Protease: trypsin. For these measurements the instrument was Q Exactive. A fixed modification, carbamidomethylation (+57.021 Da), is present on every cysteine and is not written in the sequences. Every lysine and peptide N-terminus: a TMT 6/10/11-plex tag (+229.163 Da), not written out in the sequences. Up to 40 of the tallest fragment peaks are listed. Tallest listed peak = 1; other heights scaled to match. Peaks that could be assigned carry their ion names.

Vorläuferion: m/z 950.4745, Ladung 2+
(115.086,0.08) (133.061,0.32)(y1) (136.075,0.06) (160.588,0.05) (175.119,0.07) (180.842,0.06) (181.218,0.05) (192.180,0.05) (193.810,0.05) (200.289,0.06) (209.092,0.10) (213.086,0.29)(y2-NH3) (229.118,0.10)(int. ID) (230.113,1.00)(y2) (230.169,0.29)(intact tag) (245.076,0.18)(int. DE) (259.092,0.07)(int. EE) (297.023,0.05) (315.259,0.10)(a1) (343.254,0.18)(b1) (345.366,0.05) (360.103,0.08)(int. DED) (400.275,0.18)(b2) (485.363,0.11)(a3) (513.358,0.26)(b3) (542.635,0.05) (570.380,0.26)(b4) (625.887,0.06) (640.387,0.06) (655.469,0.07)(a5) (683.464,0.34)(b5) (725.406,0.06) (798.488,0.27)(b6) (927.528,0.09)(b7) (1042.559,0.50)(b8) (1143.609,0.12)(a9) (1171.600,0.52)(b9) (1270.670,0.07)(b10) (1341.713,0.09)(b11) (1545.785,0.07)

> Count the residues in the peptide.
Number of residues: 16.

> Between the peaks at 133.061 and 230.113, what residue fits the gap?
Between the peaks lies a gap of 97.052, matching proline (P), for which the residue mass is 97.053.

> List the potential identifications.
LGLGIDEDEVAAEEPN
Certainty: secure

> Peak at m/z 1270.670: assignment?
The annotation at m/z 1270.670 is b10, which stands for the first 10 residues (LGLGIDEDEV), charge 1+.

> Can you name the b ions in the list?
b1, b2, b3, b4, b5, b6, b7, b8, b9, b10 and b11.

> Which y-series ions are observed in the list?
y1 and y2.

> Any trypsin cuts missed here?
None were missed.